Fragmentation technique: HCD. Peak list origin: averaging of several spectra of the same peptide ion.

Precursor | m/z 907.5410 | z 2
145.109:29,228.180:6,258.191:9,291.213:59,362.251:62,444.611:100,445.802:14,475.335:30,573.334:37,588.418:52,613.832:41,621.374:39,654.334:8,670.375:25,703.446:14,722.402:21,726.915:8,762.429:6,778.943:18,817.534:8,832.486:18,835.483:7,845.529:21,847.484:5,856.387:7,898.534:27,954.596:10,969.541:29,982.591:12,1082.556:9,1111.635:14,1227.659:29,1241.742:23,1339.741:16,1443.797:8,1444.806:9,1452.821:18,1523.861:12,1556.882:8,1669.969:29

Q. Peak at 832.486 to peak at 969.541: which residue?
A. A residue mass of 137.059, that of histidine (H), matches the observed gap of 137.055.

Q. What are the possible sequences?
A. [iTRAQ4plex]-ILSDK[iTRAQ4plex]HEDIIAK[iTRAQ4plex] (0.99)

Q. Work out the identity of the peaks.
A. 145.109: tag ion, 258.191: b(1), 291.213: y(1), 362.251: y(2), 475.335: y(3), 573.334: b(4), 588.418: y(4), 613.832: b(8) 2+, 621.374: y(8) 2+, 654.334: int(DK[iTRAQ4plex]HE), 670.375: b(9) 2+, 703.446: y(5), 722.402: y(10) 2+, 726.915: b(10) 2+, 762.429: b(11) 2+, 778.943: y(11) 2+, 817.534: a(5), 832.486: y(6), 845.529: b(5), 898.534: precursor-H2O 2+, 954.596: a(6), 969.541: y(7), 982.591: b(6), 1111.635: b(7), 1241.742: y(8), 1339.741: b(9), 1443.797: y(10), 1444.806: y(10) isotope, 1452.821: b(10), 1523.861: b(11), 1556.882: y(11)

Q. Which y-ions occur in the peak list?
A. y1, y2, y3, y4, y5, y6, y7, y8, y10 and y11.

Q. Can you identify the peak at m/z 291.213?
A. That peak, m/z 291.213, is y(1): the last residue (K), charge 1+.